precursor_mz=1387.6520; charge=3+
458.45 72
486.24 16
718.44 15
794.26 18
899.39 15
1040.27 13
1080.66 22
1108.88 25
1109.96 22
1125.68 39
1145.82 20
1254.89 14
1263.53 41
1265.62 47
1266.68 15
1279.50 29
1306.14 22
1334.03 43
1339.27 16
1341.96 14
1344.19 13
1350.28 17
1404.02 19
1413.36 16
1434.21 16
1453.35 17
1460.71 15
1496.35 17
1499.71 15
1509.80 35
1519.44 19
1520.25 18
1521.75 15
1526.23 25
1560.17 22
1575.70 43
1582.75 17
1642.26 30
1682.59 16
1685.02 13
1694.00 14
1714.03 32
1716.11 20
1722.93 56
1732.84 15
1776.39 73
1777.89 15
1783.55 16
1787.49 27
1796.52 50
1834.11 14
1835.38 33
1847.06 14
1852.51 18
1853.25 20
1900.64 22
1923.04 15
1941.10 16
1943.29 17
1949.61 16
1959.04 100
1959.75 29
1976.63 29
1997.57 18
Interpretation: IPDPSTWTLNPDASYVYYC(+57.02)AN(+0.98)ETVHGVEFDFIPDVK
P(correct): 25%
Close rivals: IPDPSTWTLNPDASYVYYC(+57.02)ANETVHGVEFDFIPDVK selected as M+1, 20%; anything else, 55%
The extra dalton could be deamidation or an isotope peak.
Observed mass: 4159.934 Da
Identified fragments, taking the likeliest candidate: y4+ = 458.45 | y6+ = 718.44 | b10+ = 1125.68 | y11+ = 1265.62 | y11+ isotope = 1266.68 | y33+++ = 1279.50 | y22++ = 1334.03 | y35+++ = 1350.28 | y26-H2O++ = 1509.80 | y27++ = 1575.70 | y16+ = 1847.06 | b32++ = 1852.51 | b34-H2O++ = 1949.61

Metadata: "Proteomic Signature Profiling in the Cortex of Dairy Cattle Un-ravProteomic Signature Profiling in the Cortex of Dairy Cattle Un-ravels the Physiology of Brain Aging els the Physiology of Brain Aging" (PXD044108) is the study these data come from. In terms of species, the sample is from Bos taurus. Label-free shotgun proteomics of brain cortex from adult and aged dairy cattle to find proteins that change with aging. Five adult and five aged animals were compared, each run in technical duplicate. Sample conditions: material: brain cortex; health: healthy; treatment: aged (16-24 years). The proteins were cleaved with trypsin. The instrument in this experiment was LTQ Orbitrap; ions were fragmented by CID. Fragments were measured at unit resolution, so match them within 0.5 m/z.